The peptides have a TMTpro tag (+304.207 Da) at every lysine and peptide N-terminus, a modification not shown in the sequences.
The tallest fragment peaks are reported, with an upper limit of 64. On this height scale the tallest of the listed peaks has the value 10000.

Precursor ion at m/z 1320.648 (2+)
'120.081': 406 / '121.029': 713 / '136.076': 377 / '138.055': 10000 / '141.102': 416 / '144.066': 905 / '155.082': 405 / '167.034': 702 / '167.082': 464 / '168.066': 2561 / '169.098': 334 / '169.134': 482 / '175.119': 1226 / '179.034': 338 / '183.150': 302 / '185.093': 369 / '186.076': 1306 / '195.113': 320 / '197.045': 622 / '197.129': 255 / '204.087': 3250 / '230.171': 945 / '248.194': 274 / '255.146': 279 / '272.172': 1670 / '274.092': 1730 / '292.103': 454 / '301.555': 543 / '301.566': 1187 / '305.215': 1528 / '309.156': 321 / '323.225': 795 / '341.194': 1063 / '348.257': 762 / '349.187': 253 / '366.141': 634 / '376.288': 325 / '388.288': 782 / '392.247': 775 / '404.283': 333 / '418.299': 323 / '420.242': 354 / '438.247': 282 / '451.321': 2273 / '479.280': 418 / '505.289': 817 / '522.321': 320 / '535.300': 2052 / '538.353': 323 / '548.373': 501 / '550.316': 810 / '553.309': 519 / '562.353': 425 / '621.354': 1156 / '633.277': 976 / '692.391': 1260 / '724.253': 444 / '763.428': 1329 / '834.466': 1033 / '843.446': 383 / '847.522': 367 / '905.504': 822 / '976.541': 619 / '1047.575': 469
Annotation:
* 175.119 = y1 +R
* 272.172 = y2 +P
* 633.277 = y5 +PPS(+79.97)
* 392.247 = b1 +S
* 479.280 = b2 +S
* 550.316 = b3 +A
* 621.354 = b4 +A
* 692.391 = b5 +A
* 763.428 = b6 +A
* 834.466 = b7 +A
* 905.504 = b8 +A
* 976.541 = b9 +A
* 1047.575 = b10 +A
* 255.146 = y2-NH3
* 341.194 = y3-H3PO4
* 438.247 = y4-H3PO4
* 535.300 = y5-H3PO4
* 522.321 = a3
* 305.215 = tag ion
Rank 1: SSAAAAAAAAAEGALLPQT(+79.97)PPS(+79.97)PR (99%)
Monoisotopic mass: 2639.2682 Da
Explained intensity: 31%
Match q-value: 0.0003
Protein: Ras-specific guanine nucleotide-releasing factor RalGPS2 (Ralgps2, Q9ERD6)
Residues: 315-338
Species: Mus musculus
Observed mass: 2639.281 Da
Residues whose order the peaks leave open: A11-T19, P20-S22

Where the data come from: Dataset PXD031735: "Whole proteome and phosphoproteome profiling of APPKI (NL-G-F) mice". Sampled organism(s): Mus musculus. Sample conditions: material: brain. Digest: trypsin. The mass spectrometer used was Q Exactive HF, with HCD as the fragmentation method.